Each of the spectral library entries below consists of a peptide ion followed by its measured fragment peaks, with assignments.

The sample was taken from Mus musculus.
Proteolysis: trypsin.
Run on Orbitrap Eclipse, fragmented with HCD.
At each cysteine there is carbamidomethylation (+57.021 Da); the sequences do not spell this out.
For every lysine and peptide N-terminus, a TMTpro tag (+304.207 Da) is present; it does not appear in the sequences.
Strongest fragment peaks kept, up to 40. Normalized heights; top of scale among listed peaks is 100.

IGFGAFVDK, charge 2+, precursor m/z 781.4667
-----
[185.092 9]
[213.087 28]
[230.171 13]
[231.098 11]
[240.098 9]
[296.125 29]
[305.215 23] [cleaved tag]
[314.135 17]
[328.114 7]
[390.304 14] [a1]
[391.092 12]
[406.263 13]
[418.299 26] [b1]
[434.258 100]
[451.321 24] [y1]
[475.321 11] [b2]
[559.183 19]
[566.348 11] [y2]
[571.237 9]
[574.353 9]
[594.394 7] [a3]
[602.348 40]
[622.389 8] [b3]
[665.416 7] [y3]
[679.411 7] [b4]
[750.448 11] [b5]
[762.379 9]
[813.487 7]
[877.406 18]
[898.519 13]
[941.546 9]
[992.433 85]
[997.588 9]
[1112.615 17]
[1145.637 23]
[1401.792 18]
[1402.792 25]
[1404.802 9]
[1405.803 17]
[1407.810 23]
-----
ID confidence: 0.99